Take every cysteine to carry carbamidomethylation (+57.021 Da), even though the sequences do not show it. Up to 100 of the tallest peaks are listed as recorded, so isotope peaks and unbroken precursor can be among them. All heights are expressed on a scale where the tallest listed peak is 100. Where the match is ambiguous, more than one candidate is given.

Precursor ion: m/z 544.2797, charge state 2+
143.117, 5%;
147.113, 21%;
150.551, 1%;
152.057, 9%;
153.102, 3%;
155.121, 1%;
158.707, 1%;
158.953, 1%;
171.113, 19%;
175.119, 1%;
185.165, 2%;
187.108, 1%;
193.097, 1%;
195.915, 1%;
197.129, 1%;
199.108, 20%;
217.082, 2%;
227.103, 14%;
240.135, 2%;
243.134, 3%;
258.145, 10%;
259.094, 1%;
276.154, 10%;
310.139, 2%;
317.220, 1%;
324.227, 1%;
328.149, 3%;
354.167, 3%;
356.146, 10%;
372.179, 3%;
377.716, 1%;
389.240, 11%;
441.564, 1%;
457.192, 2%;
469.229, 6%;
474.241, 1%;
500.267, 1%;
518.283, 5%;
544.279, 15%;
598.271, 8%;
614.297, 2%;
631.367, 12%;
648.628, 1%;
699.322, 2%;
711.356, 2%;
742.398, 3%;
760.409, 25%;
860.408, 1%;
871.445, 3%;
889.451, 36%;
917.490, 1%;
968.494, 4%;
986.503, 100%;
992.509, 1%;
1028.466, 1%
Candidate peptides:
* TPEELEIEK (almost certain, 99%)
Modifications: none; Monoisotopic mass: 1086.5445 Da; Cleavages seen: 8 of 8; Precursor neutral mass: 1086.545 Da; Order not shown by the fragments: none
Labelled peaks:
mz,ion
147.11,y1
171.11,a2
199.11,b2
227.10,int PE
243.13,int EL
258.15,y2-H2O
259.09,int EE
276.15,y2
310.14,b3-H2O
328.15,b3
354.17,int EEL-H2O
356.15,int PEE
372.18,int EEL
389.24,y3
457.19,b4
469.23,int PEEL
500.27,y4-H2O
518.28,y4
544.28,parent 2+
598.27,int PEELE
631.37,y5
699.32,b6
711.36,int PEELEI
742.40,y6-H2O
760.41,y6
871.45,y7-H2O
889.45,y7
968.49,y8-H2O
986.50,y8

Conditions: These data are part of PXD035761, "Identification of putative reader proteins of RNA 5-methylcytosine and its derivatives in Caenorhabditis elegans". The sample was obtained from Caenorhabditis elegans. Conditions of this sample: material: whole worm lysate, RNA bait pulldown; time: gravid adult; medium: NGM plates with E. coli HB101. Protein digestion was performed with trypsin. Instrument: Q Exactive. Processing: isotope clusters collapsed and converted to charge 1; other peaks left as measured.